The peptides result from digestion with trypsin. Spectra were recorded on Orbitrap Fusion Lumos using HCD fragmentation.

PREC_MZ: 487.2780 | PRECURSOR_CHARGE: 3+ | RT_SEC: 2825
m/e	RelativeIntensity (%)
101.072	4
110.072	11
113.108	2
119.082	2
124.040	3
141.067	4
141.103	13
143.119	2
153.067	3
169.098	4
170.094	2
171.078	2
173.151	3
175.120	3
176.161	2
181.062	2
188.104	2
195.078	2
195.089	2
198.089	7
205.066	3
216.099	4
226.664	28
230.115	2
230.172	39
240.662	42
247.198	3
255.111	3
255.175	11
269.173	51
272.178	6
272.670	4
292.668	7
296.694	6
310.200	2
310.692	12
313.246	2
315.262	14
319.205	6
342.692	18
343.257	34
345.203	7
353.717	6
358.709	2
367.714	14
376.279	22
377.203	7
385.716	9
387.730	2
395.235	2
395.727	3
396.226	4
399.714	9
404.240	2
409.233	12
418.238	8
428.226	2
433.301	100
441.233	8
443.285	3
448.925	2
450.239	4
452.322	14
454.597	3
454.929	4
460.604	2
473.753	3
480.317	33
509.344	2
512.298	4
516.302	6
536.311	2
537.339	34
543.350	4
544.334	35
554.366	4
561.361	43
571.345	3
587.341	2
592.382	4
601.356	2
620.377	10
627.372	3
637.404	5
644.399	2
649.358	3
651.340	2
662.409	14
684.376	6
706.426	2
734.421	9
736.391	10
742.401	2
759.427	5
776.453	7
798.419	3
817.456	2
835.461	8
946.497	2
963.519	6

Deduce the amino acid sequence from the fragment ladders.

The neutral mass is 1458.812 Da for the 3+ precursor at m/z 487.2780.

y series, read from the C-terminus, starting from water plus a proton (19.018):
y1 376.279: +357.261 = K(+229.16)
y2 433.301: +57.022 = G
y3 561.361: +128.060 = Q
y4 662.409: +101.048 = T
y5 776.453: +114.044 = N
Subtracting the last y ion from MH+: 683.37 = a stretch that the mass alone does not identify

Start at 1.007 (a proton) and follow the b series from the N-terminus:
b1 343.257: +342.250 = L/I with the terminal +229.16
b2 480.317: +137.060 = H
b3 537.339: +57.022 = G
b4 684.376: +147.037 = M(+15.99)
b5 798.419: +114.043 = N

The spectrum matches [+229.1629]-LHGM[+15.9949]NTQGK[+229.1629], whose calculated mass is 1458.802 Da. The masses do not tell L from I, so that choice is not read from the ladders.

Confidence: 99%
Fragment ions:
| m/z | ion |
|---|---|
| 101.072 | immonium Q |
| 110.072 | immonium H |
| 188.104 | int NT-CO |
| 195.089 | int HG |
| 198.089 | int NT-H2O |
| 205.066 | int GM[+15.9949] |
| 216.099 | int NT |
| 230.115 | int TQ |
| 230.172 | tag ion |
| 240.662 | b2^2 |
| 269.173 | b3^2 |
| 272.670 | y3-NH3^2 |
| 315.262 | a1 |
| 342.692 | b4^2 |
| 343.257 | b1 |
| 376.279 | y1 |
| 399.714 | b5^2 |
| 433.301 | y2 |
| 441.233 | b6-H2O^2 |
| 450.239 | b6^2 |
| 452.322 | a2 |
| 480.317 | b2 |
| 509.344 | a3 |
| 537.339 | b3 |
| 543.350 | y3-H2O |
| 544.334 | y3-NH3 |
| 561.361 | y3 |
| 620.377 | b4-CH4SO |
| 644.399 | y4-H2O |
| 662.409 | y4 |
| 684.376 | b4 |
| 734.421 | b5-CH4SO |
| 759.427 | y5-NH3 |
| 776.453 | y5 |
| 798.419 | b5 |